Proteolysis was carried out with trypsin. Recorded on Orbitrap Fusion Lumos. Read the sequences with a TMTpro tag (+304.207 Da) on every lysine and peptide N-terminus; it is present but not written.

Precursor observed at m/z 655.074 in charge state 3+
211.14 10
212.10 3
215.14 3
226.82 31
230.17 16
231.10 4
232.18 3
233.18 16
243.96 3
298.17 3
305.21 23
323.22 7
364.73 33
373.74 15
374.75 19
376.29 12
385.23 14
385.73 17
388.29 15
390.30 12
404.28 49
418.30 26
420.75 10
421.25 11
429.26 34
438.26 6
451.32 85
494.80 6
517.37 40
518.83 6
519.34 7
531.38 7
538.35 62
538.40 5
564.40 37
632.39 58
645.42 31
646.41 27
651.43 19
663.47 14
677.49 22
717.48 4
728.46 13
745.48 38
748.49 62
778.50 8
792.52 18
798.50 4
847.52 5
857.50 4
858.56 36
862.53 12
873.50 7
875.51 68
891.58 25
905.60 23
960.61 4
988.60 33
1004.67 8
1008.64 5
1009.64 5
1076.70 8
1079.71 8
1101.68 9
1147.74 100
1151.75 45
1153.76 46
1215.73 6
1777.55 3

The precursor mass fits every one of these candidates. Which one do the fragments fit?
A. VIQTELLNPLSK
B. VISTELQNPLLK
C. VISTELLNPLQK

Choice A (VIQTELLNPLSK).

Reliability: near certain, 99%
Annotation:
mz,ion
451.32,y1
875.51,b5
538.35,y2
748.49,y4
404.28,b1
517.37,b2
988.60,b6
645.42,b3
305.21,whole tag
374.75,y4(2+)
651.43,y3
728.46,b4-H2O
376.29,a1
862.53,y5
1101.68,b7
1215.73,b8
847.52,a5
857.50,b5-H2O
960.61,a6
298.17,internal PLS